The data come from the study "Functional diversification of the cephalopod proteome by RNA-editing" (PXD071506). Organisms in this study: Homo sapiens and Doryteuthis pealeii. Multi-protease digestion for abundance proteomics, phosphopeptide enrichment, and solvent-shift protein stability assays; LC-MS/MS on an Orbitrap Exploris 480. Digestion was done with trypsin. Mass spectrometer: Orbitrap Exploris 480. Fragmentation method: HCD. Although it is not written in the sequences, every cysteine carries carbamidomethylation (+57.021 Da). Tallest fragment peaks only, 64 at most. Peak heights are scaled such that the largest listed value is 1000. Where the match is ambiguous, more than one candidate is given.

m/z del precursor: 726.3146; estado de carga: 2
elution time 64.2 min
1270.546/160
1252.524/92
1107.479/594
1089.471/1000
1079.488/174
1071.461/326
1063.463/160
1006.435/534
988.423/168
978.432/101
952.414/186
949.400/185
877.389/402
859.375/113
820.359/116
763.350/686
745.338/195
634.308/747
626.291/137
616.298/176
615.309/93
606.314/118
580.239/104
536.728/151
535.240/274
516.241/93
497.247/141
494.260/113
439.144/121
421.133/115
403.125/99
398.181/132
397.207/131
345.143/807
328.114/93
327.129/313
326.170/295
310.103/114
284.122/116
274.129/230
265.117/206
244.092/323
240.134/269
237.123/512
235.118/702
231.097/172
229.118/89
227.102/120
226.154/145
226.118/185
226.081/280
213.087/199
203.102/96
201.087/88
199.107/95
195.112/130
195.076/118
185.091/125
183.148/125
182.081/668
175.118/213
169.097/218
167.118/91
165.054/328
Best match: HPGGWVENETYY
Estimated probability: 0.99
Runners-up: n/a
Molecular formula: C67H86N16O21
Precursor error: -0.5 ppm
Matched intensity: 66%
Protein: Sodium/potassium-transporting ATPase subunit alpha (A4LAB2)
Observed mass: 1450.615 Da
Order not fixed by the main ion series: H1-P2, G3-W5
Explained peaks: 182.081 = y1 | 203.102 = internal ET-CO | 213.087 = internal ET-H2O | 226.081 = internal EN-H2O | 229.118 = internal VE | 231.097 = internal ET | 235.118 = b2 | 237.123 = internal TY-CO | 244.092 = internal EN | 265.117 = internal TY | 274.129 = b3-H2O | 345.143 = y2 | 398.181 = internal PGGW | 497.247 = internal PGGWV | 535.240 = b5 | 606.314 = a6 | 616.298 = b6-H2O | 626.291 = internal PGGWVE | 634.308 = b6 | 745.338 = b7-H2O | 763.350 = b7 | 859.375 = b8-H2O | 877.389 = b8 | 988.423 = b9-H2O | 1006.435 = b9 | 1079.488 = a10 | 1089.471 = b10-H2O | 1107.479 = b10 | 1252.524 = b11-H2O | 1270.546 = b11